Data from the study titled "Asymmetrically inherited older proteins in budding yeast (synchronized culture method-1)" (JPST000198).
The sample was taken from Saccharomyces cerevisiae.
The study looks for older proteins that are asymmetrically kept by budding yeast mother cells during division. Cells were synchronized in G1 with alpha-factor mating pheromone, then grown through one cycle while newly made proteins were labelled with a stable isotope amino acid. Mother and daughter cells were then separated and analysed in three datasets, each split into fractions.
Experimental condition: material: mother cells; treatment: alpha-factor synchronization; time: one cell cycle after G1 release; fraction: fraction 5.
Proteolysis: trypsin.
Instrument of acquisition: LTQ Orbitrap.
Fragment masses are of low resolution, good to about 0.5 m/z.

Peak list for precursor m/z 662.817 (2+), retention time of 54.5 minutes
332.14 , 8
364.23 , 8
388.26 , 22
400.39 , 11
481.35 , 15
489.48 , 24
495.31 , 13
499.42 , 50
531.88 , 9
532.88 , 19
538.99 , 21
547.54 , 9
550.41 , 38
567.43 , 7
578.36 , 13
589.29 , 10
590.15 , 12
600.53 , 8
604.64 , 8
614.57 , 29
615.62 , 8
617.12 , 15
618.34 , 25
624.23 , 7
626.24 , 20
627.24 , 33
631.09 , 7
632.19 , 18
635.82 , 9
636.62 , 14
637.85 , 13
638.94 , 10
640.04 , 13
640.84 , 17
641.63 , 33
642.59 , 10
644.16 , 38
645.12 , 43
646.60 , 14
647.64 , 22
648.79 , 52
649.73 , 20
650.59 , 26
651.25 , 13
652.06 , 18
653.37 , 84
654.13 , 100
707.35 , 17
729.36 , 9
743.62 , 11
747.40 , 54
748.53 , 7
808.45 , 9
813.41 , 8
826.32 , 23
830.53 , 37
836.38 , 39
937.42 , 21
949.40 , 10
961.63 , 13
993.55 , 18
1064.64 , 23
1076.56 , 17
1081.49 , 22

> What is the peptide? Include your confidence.
FTDMSEDVRPK
Probability: 0.99

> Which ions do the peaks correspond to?
400.39,y3
499.42,y4
614.57,y5
743.62,y6
830.53,y7
961.63,y8
1076.56,y9
538.99,y9 2+
364.23,b3
495.31,b4
826.32,b7
1081.49,b9
481.35,y4-H2O or y8 2+
654.13,p-H2O 2+
615.62,y5 iso1

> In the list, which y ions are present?
y3, y4, y5, y6, y7, y8 and y9.

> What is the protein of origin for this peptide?
RNA cytidine acetyltransferase (KRE33, P53914), residues 665 to 675.